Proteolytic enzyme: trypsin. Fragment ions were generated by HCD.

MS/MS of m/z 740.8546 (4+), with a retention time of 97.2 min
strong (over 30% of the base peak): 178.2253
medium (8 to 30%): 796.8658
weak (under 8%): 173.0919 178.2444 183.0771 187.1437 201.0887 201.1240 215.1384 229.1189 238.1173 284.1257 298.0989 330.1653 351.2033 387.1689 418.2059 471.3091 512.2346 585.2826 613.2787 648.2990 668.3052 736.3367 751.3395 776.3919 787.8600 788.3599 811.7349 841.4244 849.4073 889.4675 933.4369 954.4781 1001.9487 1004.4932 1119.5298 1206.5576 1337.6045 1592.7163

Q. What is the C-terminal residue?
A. Asparagine, symbol N.

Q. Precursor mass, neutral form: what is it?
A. The value is 2959.389 Da, the product of (m/z − 1.00728) and 4.

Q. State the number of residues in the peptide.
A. 26 residues long.

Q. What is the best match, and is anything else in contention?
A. EATLDILTTHC[+57.0215]IPSAMSDDLKTEERN
Match probability: 0.99

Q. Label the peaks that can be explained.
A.
y3 418.2059
y5 648.2990
y6 776.3919
y7 889.4675
y8 1004.4932
y9 1119.5298
y10 1206.5576
y11 1337.6045
y14 1592.7163
y14++ 796.8658
y16++ 933.4369
y17++ 1001.9487
y17+++ 668.3052
y22+++ 849.4073
b2 201.0887
y14-H2O++ 787.8600
y14-NH3++ 788.3599
b2-H2O 183.0771
b3-H2O 284.1257
b5-H2O 512.2346
a2 173.0919
internal-TLD 330.1653
internal-PSAM 387.1689

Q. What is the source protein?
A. Protease Do-like 9 (DEGP9, Q9FL12), residues 567 to 592; the same sequence is also encoded elsewhere (other genes: 1).

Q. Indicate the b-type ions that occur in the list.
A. b2.